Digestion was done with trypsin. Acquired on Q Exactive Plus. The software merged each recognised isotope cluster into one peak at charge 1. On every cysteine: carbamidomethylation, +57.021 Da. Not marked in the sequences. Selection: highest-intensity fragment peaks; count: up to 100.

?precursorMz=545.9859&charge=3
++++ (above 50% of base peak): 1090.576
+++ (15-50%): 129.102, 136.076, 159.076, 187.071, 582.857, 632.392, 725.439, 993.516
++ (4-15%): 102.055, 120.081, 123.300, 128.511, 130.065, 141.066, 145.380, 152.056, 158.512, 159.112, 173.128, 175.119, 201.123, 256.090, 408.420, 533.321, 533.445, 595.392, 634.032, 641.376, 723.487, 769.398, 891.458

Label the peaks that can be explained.
102.06 imm. E, 159.08 a2+, 175.12 y1+, 187.07 b2+, 256.09 b3-H2O+, 533.32 y9++, 582.86 y10++, 595.39 y5+, 632.39 y11++, 723.49 y6+, 725.44 y13++

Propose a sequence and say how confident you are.
GESVVVNEVKPLLPR
Est. probability: 0.99
Alternative assignments: none close